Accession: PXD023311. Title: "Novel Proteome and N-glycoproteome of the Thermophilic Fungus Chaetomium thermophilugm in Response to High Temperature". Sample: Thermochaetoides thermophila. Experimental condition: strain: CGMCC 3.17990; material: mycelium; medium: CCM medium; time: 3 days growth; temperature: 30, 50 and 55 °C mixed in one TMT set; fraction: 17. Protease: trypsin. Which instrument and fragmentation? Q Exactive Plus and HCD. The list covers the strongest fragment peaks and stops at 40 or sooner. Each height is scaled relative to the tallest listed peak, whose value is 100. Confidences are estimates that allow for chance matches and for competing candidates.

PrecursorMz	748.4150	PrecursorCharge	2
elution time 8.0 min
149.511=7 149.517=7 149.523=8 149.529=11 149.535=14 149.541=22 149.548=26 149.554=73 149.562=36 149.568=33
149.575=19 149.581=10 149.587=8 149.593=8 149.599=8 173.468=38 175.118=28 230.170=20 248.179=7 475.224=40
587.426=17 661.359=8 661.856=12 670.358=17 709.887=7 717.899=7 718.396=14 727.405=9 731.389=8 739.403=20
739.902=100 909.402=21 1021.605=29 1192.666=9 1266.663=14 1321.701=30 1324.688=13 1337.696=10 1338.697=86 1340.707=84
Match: (tmt)-K(tmt)AYAEGNER, very likely, 95%
Chemical formula: C59[13C]8H108N16[15N]2O20
Theoretical neutral mass: 1494.8196 Da
Precursor mass error: -2.8 ppm
Intensity explained: 36%
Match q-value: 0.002
Peak labels: 175.118 is y1, 230.170 is whole tag, 475.224 is y4, 587.426 is b1, 661.359 is b8^2, 661.856 is b8^2 13C, 739.403 is precursor-H2O^2, 739.902 is precursor-NH3^2, 909.402 is y8, 1021.605 is b5, 1192.666 is b7, 1321.701 is b8